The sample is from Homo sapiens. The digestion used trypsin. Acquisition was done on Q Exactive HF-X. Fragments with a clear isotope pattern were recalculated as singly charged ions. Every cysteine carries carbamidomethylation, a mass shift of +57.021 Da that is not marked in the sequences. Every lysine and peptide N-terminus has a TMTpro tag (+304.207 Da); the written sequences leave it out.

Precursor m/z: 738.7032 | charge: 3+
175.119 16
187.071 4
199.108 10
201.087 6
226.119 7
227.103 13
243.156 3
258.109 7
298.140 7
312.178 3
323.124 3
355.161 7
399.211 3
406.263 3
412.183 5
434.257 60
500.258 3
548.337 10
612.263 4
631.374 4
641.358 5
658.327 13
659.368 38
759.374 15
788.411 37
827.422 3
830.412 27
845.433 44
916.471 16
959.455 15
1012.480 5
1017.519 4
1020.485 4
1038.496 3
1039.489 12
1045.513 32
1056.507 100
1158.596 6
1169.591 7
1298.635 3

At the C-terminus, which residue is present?
Arginine, symbol R.

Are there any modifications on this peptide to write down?
Modifications to report: none.

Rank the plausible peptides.
EPQEGAELPEATGTTSHR
Chance of being right: 0.99

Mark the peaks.
175.12 → y1
187.07 → internal-EG
199.11 → internal-PE-28
201.09 → internal-AE
226.12 → internal-PQ
227.10 → internal-PE
258.11 → internal-QE
298.14 → internal-PEA
312.18 → y2
355.16 → internal-PQE
399.21 → y3
406.26 → a1
412.18 → internal-PQEG
434.26 → b1
500.26 → y4
612.26 → internal-PQEGAE
631.37 → a3
641.36 → b3-18
658.33 → y6
659.37 → b3
759.37 → y7
788.41 → b4
827.42 → b5-18
830.41 → y8
845.43 → b5
916.47 → b6
959.46 → y9
1017.52 → a7
1038.50 → y10-18
1039.49 → y10-17
1045.51 → b7
1056.51 → y10
1158.60 → b8
1169.59 → y11
1298.64 → y12

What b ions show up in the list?
b1, b3, b4, b5, b6, b7 and b8.

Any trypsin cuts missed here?
Zero.

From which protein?
Isoform 2 of Sarcalumenin (SRL, Q86TD4-1), residues 419 to 436.